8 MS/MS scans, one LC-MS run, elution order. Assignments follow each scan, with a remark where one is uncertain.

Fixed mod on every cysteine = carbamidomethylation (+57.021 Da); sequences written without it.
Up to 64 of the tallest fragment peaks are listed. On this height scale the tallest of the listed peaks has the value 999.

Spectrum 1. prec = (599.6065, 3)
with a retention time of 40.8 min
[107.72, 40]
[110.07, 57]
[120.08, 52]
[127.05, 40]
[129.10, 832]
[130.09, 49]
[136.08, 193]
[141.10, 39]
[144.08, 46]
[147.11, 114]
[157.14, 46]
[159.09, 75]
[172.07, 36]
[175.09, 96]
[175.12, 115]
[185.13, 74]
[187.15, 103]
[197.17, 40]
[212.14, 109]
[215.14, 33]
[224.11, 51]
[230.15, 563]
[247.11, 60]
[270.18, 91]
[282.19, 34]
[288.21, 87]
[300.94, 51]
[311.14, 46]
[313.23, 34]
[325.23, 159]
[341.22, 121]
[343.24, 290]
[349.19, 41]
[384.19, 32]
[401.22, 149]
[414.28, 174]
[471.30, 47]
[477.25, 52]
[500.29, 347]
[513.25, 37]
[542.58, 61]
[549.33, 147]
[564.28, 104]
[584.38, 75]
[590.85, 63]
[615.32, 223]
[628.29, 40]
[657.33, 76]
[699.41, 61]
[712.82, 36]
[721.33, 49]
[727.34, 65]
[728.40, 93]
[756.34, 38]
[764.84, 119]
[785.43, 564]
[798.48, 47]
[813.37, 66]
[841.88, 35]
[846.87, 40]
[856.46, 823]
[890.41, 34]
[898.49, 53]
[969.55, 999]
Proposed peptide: NGPSWNHNYYSGAW(+15.99)K (0.40)
Labelled peaks:
129.10: y(1)-H2O
136.08: imm. Y
764.84: y(12)(2+)
147.11: y(1)
564.28: y(5)
159.09: imm. W
813.37: y(13)(2+)
727.34: y(6)
542.58: y(13)(3+)
110.07: imm. H
477.25: y(4)
721.33: y(11)(2+)
130.09: y(1)-NH3
144.08: a(2)
349.19: y(2)
628.29: y(10)(2+)
756.34: y(12)-NH3(2+)
172.07: b(2)
841.88: y(14)(2+)

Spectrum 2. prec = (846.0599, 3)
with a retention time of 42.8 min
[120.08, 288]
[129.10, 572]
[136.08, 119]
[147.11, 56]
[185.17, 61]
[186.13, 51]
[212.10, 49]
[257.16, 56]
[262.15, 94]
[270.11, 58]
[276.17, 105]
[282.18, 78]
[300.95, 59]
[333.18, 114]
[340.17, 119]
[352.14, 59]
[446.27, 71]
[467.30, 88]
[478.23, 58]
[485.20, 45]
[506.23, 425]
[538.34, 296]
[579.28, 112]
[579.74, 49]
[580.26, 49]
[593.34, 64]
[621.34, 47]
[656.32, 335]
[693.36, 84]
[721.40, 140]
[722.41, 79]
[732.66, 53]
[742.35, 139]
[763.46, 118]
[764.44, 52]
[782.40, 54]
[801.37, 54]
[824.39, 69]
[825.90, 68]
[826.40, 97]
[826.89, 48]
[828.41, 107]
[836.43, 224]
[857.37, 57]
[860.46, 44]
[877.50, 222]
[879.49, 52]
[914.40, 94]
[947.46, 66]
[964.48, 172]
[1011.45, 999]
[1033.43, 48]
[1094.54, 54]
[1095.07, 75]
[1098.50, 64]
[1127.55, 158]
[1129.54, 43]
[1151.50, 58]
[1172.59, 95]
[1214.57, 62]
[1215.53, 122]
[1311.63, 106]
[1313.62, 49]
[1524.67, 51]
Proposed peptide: FKPNSGELGNGAFGM(+15.99)PGDYTSESR isolated at M+2 (0.90)
Mods: oxidation on M15; Residues whose order the peaks leave open: F1-K2, P3-A12, F13-G14, G17-D18, S21-E22, S23-R24
Labelled peaks:
1011.45: y(9)
506.23: y(9)(2+)
120.08: imm. F
742.35: y(6)
136.08: imm. Y
579.28: y(5)
276.17: b(2)
1172.59: b(12)
914.40: y(8)
262.15: y(2)
352.14: int(FGM(+15.99))
270.11: int(PGD)
478.23: y(4)
579.74: y(10)(2+)

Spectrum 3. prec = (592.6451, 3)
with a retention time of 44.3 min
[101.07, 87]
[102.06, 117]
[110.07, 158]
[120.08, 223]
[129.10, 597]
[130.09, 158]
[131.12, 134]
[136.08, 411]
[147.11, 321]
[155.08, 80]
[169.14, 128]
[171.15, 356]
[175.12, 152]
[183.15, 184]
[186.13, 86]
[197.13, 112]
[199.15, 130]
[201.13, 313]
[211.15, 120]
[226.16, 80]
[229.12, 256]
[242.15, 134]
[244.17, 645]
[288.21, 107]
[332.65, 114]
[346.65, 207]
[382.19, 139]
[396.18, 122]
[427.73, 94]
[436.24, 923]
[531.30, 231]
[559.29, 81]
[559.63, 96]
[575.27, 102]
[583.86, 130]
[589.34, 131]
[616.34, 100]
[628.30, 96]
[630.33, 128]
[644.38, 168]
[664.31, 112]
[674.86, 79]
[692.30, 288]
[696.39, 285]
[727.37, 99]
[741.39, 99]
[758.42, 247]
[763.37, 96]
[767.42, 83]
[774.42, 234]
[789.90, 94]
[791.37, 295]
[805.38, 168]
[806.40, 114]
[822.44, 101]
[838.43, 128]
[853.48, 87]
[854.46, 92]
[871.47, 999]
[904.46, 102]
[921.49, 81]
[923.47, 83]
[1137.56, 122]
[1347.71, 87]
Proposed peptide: VPFM(+15.99)YHIPGQTNGGIK isolated at M+1 (0.90)
Mods: oxidation on M4; Residues whose order the peaks leave open: F3-H6, G9-Q10, T11-I15
Labelled peaks:
871.47: y(9)
436.24: y(9)(2+)
129.10: y(1)-H2O
136.08: imm. Y
147.11: y(1)
791.37: b(6)
692.30: int(PFM(+15.99)YH)
774.42: y(8)
120.08: imm. F
805.38: int(PFM(+15.99)YHI)
130.09: y(1)-NH3
110.07: imm. H
589.34: y(6)
169.14: a(2)
838.43: y(15)(2+)
396.18: b(6)(2+)
806.40: b(15)-NH3(2+)
197.13: b(2)
904.46: b(7)
763.37: a(6)
789.90: y(14)(2+)
427.73: y(9)-NH3(2+)
101.07: imm. Q

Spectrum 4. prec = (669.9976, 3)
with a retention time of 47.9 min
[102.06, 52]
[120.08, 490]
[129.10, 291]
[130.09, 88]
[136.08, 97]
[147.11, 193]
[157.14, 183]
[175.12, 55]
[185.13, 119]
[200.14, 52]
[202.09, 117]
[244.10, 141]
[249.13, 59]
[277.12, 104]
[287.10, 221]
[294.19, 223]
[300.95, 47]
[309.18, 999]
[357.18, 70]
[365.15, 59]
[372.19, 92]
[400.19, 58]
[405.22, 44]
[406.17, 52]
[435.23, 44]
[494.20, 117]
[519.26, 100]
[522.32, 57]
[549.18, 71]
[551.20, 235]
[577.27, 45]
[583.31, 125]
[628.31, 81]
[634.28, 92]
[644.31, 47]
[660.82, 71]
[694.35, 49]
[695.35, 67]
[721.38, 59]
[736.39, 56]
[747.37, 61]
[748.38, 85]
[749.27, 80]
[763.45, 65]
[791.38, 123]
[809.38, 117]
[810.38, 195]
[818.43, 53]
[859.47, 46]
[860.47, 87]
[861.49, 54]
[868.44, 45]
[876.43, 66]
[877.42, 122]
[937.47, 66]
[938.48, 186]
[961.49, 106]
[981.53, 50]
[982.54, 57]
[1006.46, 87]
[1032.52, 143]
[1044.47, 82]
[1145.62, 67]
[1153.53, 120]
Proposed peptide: M(+15.99)TEENQIIAGLYGEGTHK isolated at M+1 (0.85)
Mods: oxidation on M1; Residues whose order the peaks leave open: M1-I7, G10-L11, G13-H17
Labelled peaks:
129.10: y(1)-H2O
147.11: y(1)
1032.52: y(10)
791.38: y(7)
961.49: y(9)
136.08: imm. Y
130.09: y(1)-NH3
628.31: y(6)
1145.62: y(11)
102.06: imm. E

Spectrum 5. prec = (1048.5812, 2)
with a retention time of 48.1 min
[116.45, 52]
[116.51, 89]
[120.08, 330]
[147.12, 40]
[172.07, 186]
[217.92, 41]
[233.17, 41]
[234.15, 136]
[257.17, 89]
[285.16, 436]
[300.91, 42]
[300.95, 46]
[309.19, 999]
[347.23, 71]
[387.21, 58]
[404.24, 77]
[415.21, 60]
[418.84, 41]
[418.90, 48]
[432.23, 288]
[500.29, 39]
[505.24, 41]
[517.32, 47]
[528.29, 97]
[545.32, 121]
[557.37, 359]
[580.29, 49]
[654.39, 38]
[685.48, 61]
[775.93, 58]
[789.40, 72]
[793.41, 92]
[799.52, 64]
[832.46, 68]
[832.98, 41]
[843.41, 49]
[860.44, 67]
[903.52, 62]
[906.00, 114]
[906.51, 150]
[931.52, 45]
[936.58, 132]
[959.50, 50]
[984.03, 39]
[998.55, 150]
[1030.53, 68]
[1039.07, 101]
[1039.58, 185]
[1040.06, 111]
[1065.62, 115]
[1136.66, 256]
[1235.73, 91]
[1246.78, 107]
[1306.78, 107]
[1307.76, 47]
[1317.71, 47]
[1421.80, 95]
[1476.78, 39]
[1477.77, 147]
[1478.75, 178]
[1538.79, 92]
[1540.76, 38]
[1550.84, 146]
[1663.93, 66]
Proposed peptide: GNIFIEDAVAEHNKPLISK isolated at M+1 (0.99)
Mods: none; Residues whose order the peaks leave open: G1-N2, P15-L16
Labelled peaks:
285.16: b(3)
557.37: y(5)
120.08: imm. F
432.23: b(4)
1136.66: y(10)
172.07: b(2)
1039.58: p-H2O(2+) isotope
906.51: y(16)(2+) isotope
1550.84: y(14)
234.15: y(2)
936.58: y(8)
545.32: b(5)
1065.62: y(9)
906.00: y(16)(2+)
1306.78: y(12)
1039.07: p-H2O(2+)
528.29: b(5)-NH3
1421.80: y(13)
1538.79: b(14)
1235.73: y(11)
257.17: a(3)
404.24: a(4)
347.23: y(3)
1030.53: b(10)
832.46: y(15)(2+)
860.44: b(8)
1663.93: y(15)
799.52: y(7)
685.48: y(6)
415.21: b(4)-NH3
775.93: y(14)(2+)
959.50: b(9)
517.32: a(5)
931.52: b(17)(2+)
505.24: int(FIED)
147.12: y(1)

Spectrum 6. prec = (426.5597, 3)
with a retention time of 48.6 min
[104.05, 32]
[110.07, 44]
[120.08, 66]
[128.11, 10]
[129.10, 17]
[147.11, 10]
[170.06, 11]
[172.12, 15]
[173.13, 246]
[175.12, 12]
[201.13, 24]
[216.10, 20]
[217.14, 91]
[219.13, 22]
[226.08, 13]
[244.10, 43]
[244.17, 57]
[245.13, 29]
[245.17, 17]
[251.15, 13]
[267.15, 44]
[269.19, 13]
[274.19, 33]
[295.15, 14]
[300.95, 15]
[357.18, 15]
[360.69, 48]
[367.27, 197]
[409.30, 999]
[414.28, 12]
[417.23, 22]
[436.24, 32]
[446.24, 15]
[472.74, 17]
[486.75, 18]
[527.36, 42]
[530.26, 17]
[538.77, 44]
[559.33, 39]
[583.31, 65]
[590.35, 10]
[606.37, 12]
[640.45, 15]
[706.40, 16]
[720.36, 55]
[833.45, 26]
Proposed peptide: SLNELHFFNR isolated at M+1 (0.99)
Mods: none; Residues whose order the peaks leave open: S1-L2, N3-E4, F8-N9
Labelled peaks:
173.13: a(2)
120.08: imm. F
583.31: y(4)
720.36: y(5)
360.69: y(5)(2+)
110.07: imm. H
538.77: y(8)(2+)
436.24: y(3)
833.45: y(6)
201.13: b(2)
417.23: y(6)(2+)
472.74: y(7)-H2O(2+)
530.26: y(8)-NH3(2+)
357.18: int(LNE)
175.12: y(1)

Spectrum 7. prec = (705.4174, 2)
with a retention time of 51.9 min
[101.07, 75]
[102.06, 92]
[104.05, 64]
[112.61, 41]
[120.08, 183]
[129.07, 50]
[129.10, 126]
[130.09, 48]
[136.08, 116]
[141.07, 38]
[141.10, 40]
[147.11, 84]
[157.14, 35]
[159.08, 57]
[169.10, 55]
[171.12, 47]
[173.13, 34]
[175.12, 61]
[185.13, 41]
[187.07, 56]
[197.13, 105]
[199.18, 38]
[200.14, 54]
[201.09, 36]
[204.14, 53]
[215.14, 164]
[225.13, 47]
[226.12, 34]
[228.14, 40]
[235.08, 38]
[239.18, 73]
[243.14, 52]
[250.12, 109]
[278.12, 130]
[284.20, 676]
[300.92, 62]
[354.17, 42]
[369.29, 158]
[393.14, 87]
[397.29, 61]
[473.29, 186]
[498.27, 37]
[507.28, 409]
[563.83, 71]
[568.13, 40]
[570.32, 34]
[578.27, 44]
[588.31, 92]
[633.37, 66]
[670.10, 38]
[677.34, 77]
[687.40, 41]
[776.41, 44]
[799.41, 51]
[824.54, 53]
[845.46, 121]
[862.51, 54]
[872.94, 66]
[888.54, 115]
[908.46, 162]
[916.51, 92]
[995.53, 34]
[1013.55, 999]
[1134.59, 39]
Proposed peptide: LGIIPAGTVN(+0.98)NLAR (0.98)
Mods: deamidation on N10; Residues whose order the peaks leave open: L1-G2, P5-A6, G7-V9, N11-A13
Labelled peaks:
1013.55: y(10)
284.20: b(3)
507.28: y(10)(2+)
473.29: y(4)
369.29: a(4)
845.46: y(8)
588.31: y(5)
101.07: int(AG-CO)
563.83: y(11)(2+)
175.12: y(1)
397.29: b(4)
159.08: int(GT)
169.10: int(PA)
200.14: int(NL-CO)
129.07: int(AG)
171.12: b(2)
185.13: int(LA)
141.10: int(PA-CO)
228.14: int(NL)
141.07: int(GT-H2O)
498.27: y(10)-H2O(2+)
157.14: int(LA-CO)
995.53: y(10)-H2O
226.12: int(PAG)

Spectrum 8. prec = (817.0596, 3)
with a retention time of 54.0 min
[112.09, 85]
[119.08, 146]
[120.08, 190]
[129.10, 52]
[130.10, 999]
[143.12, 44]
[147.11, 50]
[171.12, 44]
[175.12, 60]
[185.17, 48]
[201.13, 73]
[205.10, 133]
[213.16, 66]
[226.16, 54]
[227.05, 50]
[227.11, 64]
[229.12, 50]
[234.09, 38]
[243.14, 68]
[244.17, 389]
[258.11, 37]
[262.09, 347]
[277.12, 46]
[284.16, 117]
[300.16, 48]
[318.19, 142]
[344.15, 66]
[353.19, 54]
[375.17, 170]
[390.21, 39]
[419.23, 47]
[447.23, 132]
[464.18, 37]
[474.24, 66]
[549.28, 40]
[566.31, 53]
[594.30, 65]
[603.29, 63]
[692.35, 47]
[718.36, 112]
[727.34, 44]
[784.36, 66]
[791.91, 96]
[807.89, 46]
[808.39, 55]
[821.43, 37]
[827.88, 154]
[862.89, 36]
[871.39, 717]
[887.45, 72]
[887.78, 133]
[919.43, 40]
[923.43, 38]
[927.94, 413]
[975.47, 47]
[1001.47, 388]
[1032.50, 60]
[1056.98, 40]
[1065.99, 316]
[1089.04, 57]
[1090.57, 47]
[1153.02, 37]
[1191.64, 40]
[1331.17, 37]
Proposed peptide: FGIEFISSNFNGECSREEVAR isolated at M+1 (0.99)
Mods: only the fixed ones; Residues whose order the peaks leave open: F1-G2, F10-R16, E17-A20
Labelled peaks:
871.39: y(15)(2+)
927.94: y(16)(2+)
1001.47: y(17)(2+)
1065.99: y(18)(2+)
120.08: imm. F
827.88: y(14)(2+)
318.19: b(3)
205.10: b(2)
447.23: b(4)
112.09: imm. R-NH3
784.36: y(13)(2+)
594.30: b(5)
175.12: y(1)
566.31: a(5)
300.16: int(GIE)
419.23: a(4)
727.34: y(12)(2+)
1056.98: y(18)-H2O(2+)
923.43: b(16)(2+)
862.89: y(15)-NH3(2+)

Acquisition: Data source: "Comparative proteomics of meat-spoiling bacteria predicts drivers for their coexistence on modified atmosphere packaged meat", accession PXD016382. Conditions of this sample: material: bacterial cells; medium: meat simulation medium; time: exponential growth phase. Digestion of the proteins employed trypsin. Instrument: Q Exactive HF-X (fragmentation by HCD).